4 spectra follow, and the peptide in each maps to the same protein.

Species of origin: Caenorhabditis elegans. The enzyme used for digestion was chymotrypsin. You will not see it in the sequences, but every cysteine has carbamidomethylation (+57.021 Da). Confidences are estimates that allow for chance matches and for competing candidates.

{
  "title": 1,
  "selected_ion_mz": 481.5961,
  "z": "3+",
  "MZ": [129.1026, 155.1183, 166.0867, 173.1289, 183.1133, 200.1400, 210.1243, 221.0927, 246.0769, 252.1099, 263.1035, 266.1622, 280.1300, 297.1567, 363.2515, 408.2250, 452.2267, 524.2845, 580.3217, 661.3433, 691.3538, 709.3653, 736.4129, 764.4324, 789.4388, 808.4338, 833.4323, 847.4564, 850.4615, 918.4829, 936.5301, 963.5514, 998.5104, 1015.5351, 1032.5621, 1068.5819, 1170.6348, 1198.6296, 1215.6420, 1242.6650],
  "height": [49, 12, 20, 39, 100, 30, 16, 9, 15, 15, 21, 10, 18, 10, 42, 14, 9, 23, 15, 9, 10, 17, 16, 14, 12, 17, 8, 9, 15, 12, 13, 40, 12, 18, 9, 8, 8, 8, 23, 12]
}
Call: QVSINHKEVKNF
Estimated confidence: 99%
Fragment annotation:
* 166.0867 = y1
* 200.1400 = a2
* 210.1243 = b2-H2O
* 263.1035 = y2-NH3
* 280.1300 = y2
* 297.1567 = b3-H2O
* 408.2250 = y3
* 452.2267 = int. SINH
* 524.2845 = b5-H2O
* 661.3433 = b6-H2O
* 764.4324 = y6
* 789.4388 = b7-H2O
* 918.4829 = b8-H2O
* 998.5104 = y8-NH3
* 1015.5351 = y8
* 1198.6296 = y10-NH3
* 1215.6420 = y10

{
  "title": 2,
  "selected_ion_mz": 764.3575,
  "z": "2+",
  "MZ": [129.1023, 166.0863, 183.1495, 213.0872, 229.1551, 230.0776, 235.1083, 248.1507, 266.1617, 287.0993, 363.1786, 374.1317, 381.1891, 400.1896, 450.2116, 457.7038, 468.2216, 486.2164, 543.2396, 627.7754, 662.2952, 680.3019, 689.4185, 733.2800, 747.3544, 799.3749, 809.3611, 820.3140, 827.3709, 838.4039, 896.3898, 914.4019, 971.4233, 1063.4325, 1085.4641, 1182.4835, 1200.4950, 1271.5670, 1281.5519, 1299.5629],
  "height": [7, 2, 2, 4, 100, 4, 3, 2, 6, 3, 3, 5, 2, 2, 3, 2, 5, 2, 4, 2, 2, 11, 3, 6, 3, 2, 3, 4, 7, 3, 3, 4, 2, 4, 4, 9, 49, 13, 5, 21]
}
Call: HKDSPDFSGNDVPL
Estimated confidence: 99%
Fragment annotation:
* 213.0872 = int. PD
* 229.1551 = y2
* 230.0776 = int. ND
* 235.1083 = int. FS
* 248.1507 = b2-H2O
* 266.1617 = b2
* 287.0993 = int. GND
* 363.1786 = b3-H2O
* 374.1317 = int. SGND
* 381.1891 = b3
* 450.2116 = b4-H2O
* 457.7038 = b8(2+)
* 468.2216 = b4
* 486.2164 = b9(2+)
* 543.2396 = b10(2+)
* 662.2952 = b6-H2O
* 680.3019 = b6
* 799.3749 = a7
* 809.3611 = b7-H2O
* 827.3709 = b7
* 896.3898 = b8-H2O
* 914.4019 = b8
* 971.4233 = b9
* 1085.4641 = b10
* 1182.4835 = b11-H2O
* 1200.4950 = b11
* 1271.5670 = a12
* 1281.5519 = b12-H2O
* 1299.5629 = b12

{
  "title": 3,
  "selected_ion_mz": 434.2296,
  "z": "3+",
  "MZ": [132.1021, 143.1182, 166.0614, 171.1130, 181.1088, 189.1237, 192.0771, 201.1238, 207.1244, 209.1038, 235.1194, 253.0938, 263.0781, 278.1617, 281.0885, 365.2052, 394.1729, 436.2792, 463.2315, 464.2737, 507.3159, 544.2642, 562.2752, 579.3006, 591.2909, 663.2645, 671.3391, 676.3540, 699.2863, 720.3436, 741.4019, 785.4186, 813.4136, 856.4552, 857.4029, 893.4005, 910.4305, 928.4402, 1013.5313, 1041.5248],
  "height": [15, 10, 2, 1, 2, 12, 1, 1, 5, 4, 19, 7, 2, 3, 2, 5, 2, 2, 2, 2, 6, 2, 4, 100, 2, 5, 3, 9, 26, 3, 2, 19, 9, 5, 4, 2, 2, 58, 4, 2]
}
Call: AHRVDPHDIAGL
Estimated confidence: 99%
Fragment annotation:
* 132.1021 = y1
* 171.1130 = y2-H2O
* 181.1088 = a2
* 189.1237 = y2
* 207.1244 = int. PH-CO
* 209.1038 = b2
* 235.1194 = int. PH
* 253.0938 = int. HD
* 365.2052 = b3
* 436.2792 = a4
* 463.2315 = int. PHDI
* 464.2737 = b4
* 562.2752 = b5-NH3
* 579.3006 = b5
* 591.2909 = int. PHDIAG
* 676.3540 = b6
* 785.4186 = a7
* 813.4136 = b7
* 910.4305 = b8-H2O
* 928.4402 = b8
* 1013.5313 = a9
* 1041.5248 = b9

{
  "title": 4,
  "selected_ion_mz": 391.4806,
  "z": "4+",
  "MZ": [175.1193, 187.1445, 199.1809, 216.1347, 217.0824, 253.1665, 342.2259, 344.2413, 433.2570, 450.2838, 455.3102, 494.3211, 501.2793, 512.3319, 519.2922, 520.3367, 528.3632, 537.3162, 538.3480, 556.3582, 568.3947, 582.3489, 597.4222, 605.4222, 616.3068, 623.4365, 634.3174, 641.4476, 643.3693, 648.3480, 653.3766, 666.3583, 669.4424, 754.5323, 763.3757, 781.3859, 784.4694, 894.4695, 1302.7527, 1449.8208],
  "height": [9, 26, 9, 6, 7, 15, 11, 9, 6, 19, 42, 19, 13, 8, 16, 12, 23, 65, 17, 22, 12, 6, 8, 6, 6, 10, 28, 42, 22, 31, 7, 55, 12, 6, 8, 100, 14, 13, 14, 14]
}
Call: IIRGKTIDESKRF
Estimated confidence: 99%
Fragment annotation:
* 199.1809 = a2
* 216.1347 = int. SK
* 217.0824 = int. ES
* 342.2259 = int. RGK
* 433.2570 = y3-NH3
* 450.2838 = y3
* 455.3102 = int. IRGK
* 501.2793 = int. ESKR
* 537.3162 = y4
* 568.3947 = b5
* 641.4476 = a6
* 648.3480 = y5-H2O
* 666.3583 = y5
* 669.4424 = b6
* 763.3757 = y6-H2O
* 781.3859 = y6
* 894.4695 = y7
* 1449.8208 = y12

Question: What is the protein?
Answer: 32 kDa beta-galactoside-binding lectin lec-3 (lec-3, Q09581).

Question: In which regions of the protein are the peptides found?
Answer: IIRGKTIDESKRF (26-38), HKDSPDFSGNDVPL (43-56), QVSINHKEVKNF (105-116), AHRVDPHDIAGL (265-276).

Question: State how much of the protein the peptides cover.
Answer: 17%, that is 51 of 297 residues.